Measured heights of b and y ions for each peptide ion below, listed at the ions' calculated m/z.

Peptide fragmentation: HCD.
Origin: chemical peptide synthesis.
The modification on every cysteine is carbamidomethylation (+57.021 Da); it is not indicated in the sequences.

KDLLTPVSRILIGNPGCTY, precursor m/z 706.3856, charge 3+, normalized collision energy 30
182.081 390 y1
244.129 60 b2
283.129 519 y2
357.213 50 b3
443.159 70 y3
470.297 70 b4
505.803 30 b9^2
562.345 50 b10^2
571.345 140 b5
597.234 470 y5
618.887 190 b11^2
675.429 230 b12^2
703.940 100 b13^2
760.962 999 b14^2
767.466 30 b7
768.298 20 y7
809.488 20 b15^2
837.999 310 b16^2
918.014 220 b17^2
968.538 80 b18^2
1349.851 20 b12

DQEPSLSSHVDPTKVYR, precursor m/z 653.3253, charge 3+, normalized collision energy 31
175.119 50 y1
244.093 410 b2
373.135 110 b3
382.227 70 y6^2
557.804 40 y9^2
601.320 50 y10^2
644.836 140 y11^2
701.378 60 y12^2
744.894 120 y13^2
763.446 260 y6
793.420 999 y14^2
857.942 150 y15^2
878.473 110 y7
977.541 70 y8
1114.600 40 y9
1201.632 10 y10
1288.664 10 y11

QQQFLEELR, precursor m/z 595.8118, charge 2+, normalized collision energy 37
175.119 529 y1
257.124 260 b2
288.203 909 y2
385.183 40 b3
417.246 410 y3
546.288 839 y4
659.372 999 y5
806.441 969 y6
934.499 759 y7
1062.558 60 y8

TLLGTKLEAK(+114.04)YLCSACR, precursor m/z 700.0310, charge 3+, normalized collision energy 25
215.139 460 b2
327.128 20 y5^2
328.223 70 b3
335.150 20 y2
383.670 20 y6^2
385.245 10 b4
406.187 50 y3
465.202 50 y7^2
493.219 140 y4
585.348 50 b10^2
586.271 70 y8^2
621.790 40 y9^2
653.249 470 y5
666.880 60 b11^2
686.311 10 y10^2
723.422 60 b12^2
727.471 20 b7
742.853 20 y11^2
766.333 300 y6
803.437 50 b13^2
806.900 50 y12^2
856.514 60 b8
857.424 70 y13^2
882.472 10 b15^2
885.935 539 y14^2
927.551 60 b9
929.397 280 y7
942.477 999 y15^2
999.019 30 y16^2
1169.689 20 b10
1171.535 20 y8
1242.572 20 y9
1371.614 20 y10
1484.698 20 y11

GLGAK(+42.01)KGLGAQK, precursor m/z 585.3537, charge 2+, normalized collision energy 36
147.113 420 y1
171.113 370 b2
228.134 539 b3
275.171 160 y2
299.171 609 b4
346.208 110 y3
403.230 370 y4
436.272 290 y8^2
448.272 10 b10^2
469.277 150 b5
471.790 170 y9^2
500.301 749 y10^2
516.314 100 y5
556.843 110 y11^2
573.336 999 y6
597.372 290 b6
654.393 140 b7
701.430 759 y7
767.477 100 b8
824.499 90 b9
871.536 410 y8
895.536 200 b10
942.573 120 y9
999.595 569 y10
1023.595 80 b11

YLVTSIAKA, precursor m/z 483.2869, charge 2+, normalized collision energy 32
218.150 240 y2
277.155 729 b2
289.187 210 y3
345.213 20 y7^2
376.223 40 b3
402.271 70 y4
477.271 10 b4
489.303 200 y5
590.351 549 y6
689.419 999 y7
802.503 180 y8

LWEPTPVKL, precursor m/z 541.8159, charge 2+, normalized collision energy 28
132.102 50 y1
260.197 180 y2
300.171 879 b2
327.713 40 y6^2
429.213 220 b3
456.318 320 y4
476.269 170 b8^2
485.274 240 y8^2
557.366 50 y5
627.314 20 b5
654.419 999 y6
783.461 779 y7
823.435 40 b7
951.530 20 b8
969.540 210 y8

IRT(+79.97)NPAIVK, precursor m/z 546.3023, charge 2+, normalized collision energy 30
147.113 569 y1
246.181 559 y2
270.192 60 b2
331.655 100 b5^2
359.265 110 y3
367.173 240 b6^2
423.715 80 b7^2
527.355 100 y5
565.249 120 b4
641.398 80 y6
733.339 430 b6
846.423 999 b7
945.492 450 b8